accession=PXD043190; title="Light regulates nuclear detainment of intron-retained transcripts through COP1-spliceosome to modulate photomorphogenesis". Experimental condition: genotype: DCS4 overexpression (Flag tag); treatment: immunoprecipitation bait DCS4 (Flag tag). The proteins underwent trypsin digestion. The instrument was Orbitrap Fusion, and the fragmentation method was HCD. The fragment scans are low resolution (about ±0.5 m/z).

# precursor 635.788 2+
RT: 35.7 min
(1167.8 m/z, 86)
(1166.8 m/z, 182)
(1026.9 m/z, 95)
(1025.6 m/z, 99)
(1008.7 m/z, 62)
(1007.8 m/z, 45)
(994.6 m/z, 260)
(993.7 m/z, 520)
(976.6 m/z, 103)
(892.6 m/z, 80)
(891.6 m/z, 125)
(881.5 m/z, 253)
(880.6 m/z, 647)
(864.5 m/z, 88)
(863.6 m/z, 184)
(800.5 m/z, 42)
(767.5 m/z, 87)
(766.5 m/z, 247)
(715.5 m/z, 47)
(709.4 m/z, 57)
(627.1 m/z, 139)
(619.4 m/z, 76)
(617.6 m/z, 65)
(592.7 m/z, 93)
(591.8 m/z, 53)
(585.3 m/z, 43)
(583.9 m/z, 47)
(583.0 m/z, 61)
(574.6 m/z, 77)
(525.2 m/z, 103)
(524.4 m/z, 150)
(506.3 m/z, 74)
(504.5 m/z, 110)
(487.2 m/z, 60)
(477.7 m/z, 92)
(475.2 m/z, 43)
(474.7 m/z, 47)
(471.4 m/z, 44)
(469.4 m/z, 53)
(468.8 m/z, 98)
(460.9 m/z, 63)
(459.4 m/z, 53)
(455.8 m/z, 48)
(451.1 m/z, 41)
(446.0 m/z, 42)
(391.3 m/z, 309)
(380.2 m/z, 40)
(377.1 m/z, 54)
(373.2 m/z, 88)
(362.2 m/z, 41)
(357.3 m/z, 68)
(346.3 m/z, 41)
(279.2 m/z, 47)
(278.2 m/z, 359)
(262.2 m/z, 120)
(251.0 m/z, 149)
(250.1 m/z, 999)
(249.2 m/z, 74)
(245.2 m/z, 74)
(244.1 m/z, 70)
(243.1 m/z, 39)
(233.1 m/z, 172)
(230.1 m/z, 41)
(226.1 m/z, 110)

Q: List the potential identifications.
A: NYINGGQFDKD (99%)

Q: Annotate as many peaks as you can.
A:
* 250.1 = a2
* 880.6 = y8
* 993.7 = y9
* 278.2 = b2
* 391.3 = b3
* 994.6 = y9 13C
* 881.5 = y8 13C
* 766.5 = y7
* 863.6 = y8-NH3
* 524.4 = y4
* 627.1 = precursor-H2O^2+
* 262.2 = y2
* 976.6 = y9-NH3
* 864.5 = y8-NH3 13C
* 373.2 = b3-H2O
* 767.5 = y7 13C
* 619.4 = b6
* 506.3 = y4-H2O
* 245.2 = y2-NH3
* 709.4 = y6